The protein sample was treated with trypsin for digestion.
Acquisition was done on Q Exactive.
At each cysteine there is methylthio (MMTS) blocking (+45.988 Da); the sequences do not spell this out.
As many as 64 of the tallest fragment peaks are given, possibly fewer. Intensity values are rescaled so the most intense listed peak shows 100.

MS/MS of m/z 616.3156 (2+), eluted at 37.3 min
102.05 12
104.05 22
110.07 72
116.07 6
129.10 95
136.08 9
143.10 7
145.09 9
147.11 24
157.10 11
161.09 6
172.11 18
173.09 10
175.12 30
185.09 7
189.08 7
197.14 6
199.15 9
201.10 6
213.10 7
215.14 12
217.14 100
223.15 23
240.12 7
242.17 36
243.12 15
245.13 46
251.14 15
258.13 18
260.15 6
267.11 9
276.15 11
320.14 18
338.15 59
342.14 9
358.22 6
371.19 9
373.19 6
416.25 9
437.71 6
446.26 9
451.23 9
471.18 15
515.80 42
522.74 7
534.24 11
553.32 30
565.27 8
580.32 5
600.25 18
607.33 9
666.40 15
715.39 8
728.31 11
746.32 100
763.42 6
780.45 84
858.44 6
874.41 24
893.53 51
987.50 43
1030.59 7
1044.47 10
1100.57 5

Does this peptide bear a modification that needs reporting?
The answer is no.

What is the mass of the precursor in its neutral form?
Mass (neutral) 1230.617 Da, computed as (m/z − 1.00728) × 2.

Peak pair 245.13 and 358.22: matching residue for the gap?
The two peaks differ by 113.09; this matches leucine or isoleucine (L/I), residue mass 113.08.

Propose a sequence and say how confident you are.
1. MILKPDEEEK (almost certain)

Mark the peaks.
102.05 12 Imm-E
104.05 22 Imm-M
110.07 72 none
116.07 6 none
129.10 95 y1-H2O
136.08 9 none
143.10 7 none
145.09 9 none
147.11 24 y1
157.10 11 none
161.09 6 none
172.11 18 none
173.09 10 none
175.12 30 none
185.09 7 none
189.08 7 none
197.14 6 none
199.15 9 none
201.10 6 none
213.10 7 none
215.14 12 none
217.14 100 a2
223.15 23 none
240.12 7 none
242.17 36 none
243.12 15 none
245.13 46 b2
251.14 15 none
258.13 18 none
260.15 6 none
267.11 9 none
276.15 11 y2
320.14 18 none
338.15 59 none
342.14 9 none
358.22 6 b3
371.19 9 none
373.19 6 none
416.25 9 none
437.71 6 y7++
446.26 9 none
451.23 9 none
471.18 15 none
515.80 42 none
522.74 7 none
534.24 11 y4
553.32 30 none
565.27 8 none
580.32 5 none
600.25 18 none
607.33 9 none
666.40 15 none
715.39 8 none
728.31 11 y6-H2O
746.32 100 y6
763.42 6 none
780.45 84 none
858.44 6 none
874.41 24 y7
893.53 51 none
987.50 43 y8
1030.59 7 none
1044.47 10 none
1100.57 5 y9